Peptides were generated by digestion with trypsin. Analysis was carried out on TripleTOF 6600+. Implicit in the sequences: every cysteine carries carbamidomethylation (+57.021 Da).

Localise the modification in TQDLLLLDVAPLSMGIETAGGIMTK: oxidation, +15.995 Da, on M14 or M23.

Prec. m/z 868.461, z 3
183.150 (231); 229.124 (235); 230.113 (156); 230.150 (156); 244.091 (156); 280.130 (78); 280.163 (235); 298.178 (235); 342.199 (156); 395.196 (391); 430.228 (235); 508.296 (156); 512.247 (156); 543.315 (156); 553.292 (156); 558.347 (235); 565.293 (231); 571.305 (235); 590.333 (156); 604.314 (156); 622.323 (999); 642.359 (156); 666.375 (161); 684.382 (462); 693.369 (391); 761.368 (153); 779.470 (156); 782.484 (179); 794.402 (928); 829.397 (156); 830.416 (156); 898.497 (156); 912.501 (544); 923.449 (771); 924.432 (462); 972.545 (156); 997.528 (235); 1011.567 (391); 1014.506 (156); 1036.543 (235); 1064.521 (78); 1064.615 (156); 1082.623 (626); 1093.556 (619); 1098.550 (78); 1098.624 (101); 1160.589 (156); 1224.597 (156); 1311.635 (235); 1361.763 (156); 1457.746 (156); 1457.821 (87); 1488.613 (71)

A fit to y(6) at 622.323, y(8) at 794.402 and y(9) at 923.449 is obtained with M23 and not with M14. The modified residue is M23: TQDLLLLDVAPLSMGIETAGGIM(+15.99)TK.

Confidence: high
Explained peaks: 622.323 y(6), 794.402 y(8), 923.449 y(9), 1082.623 b(10), 1093.556 y(11), 912.501 b(8), 684.382 b(6), 395.196 y(3), 693.369 y(7), 1011.567 b(9), 280.163 int. PLS-18, 298.178 int. PLS, 571.305 b(5), 1036.543 y(10), 1311.635 y(13), 565.293 y(5), 666.375 b(6)-18, 230.113 b(2), 230.150 y(2)-18, 244.091 int. QD, 342.199 int. DLL, 543.315 a(5), 553.292 b(5)-18, 604.314 y(6)-18, 779.470 b(7)-18, 1064.615 b(10)-18, 1224.597 y(12), 1361.763 b(13)-18